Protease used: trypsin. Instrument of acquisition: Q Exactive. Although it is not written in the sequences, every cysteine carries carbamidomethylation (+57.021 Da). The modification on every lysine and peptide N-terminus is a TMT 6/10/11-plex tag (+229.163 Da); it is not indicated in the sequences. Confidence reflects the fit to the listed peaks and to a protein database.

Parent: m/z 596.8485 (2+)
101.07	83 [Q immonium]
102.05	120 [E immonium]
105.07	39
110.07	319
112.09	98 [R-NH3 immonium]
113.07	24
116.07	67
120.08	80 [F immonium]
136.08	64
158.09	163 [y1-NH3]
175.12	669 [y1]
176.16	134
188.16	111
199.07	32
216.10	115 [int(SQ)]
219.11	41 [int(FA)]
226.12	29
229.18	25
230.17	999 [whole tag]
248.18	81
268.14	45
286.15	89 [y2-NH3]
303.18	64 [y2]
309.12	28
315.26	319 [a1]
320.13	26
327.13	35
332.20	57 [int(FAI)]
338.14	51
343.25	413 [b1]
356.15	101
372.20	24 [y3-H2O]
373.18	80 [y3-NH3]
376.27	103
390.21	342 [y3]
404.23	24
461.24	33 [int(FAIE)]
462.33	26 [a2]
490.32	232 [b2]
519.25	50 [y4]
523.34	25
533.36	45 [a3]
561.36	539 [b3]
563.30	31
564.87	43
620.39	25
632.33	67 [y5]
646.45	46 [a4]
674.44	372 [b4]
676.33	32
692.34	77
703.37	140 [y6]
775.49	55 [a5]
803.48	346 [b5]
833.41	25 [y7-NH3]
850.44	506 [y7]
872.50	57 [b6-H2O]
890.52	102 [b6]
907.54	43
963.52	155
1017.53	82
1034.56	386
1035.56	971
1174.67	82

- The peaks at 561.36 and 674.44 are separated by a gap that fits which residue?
  Delta = 113.08; match: leucine or isoleucine (L/I) (residue mass 113.08).

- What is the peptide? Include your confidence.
  IFAIESQR, probability 99%

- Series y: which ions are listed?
  y1, y2, y3, y4, y5, y6 and y7.

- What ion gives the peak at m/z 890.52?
  The signal at m/z 890.52 is annotated b6: the first 6 residues (IFAIES), charge 1+.